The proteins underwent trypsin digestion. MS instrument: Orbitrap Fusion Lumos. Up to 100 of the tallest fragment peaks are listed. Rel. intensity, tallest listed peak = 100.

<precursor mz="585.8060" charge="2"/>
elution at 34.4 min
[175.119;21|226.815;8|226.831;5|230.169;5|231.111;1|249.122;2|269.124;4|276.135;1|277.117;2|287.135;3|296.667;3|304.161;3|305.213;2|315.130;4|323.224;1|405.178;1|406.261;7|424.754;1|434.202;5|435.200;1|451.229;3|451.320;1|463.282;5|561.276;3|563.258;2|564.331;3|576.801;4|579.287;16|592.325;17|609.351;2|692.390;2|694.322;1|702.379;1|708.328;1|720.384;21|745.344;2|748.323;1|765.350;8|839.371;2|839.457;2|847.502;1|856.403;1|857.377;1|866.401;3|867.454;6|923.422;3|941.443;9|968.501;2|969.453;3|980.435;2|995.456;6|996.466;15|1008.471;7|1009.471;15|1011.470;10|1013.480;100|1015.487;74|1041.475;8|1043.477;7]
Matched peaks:
175.119 → y1
304.161 → y2
451.229 → y3
579.287 → y4
708.328 → y5
765.350 → y6
406.261 → b1
463.282 → b2
592.325 → b3
720.384 → b4
867.454 → b5
287.135 → y2-NH3
434.202 → y3-NH3
561.276 → y4-H2O
748.323 → y6-NH3
702.379 → b4-H2O
564.331 → a3
692.390 → a4
839.457 → a5
576.801 → precursor-H2O++
315.130 → int(GEQ)
405.178 → int(EQF)
305.213 → tag ion
Proposed peptides: {"[+304.2071]-TGEQFER": "very high"}
Modified residues: a TMTpro tag on the N-terminus | Chemical formula: C44[13C]7H80N12[15N]2O17 | Precursor mass error: -2.3 ppm | Share of listed intensity explained: 31% | Backbone bonds with an ion: 6 of 6 | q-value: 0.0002 | Measured neutral mass: 1169.597 Da | Order not fixed by the main ion series: none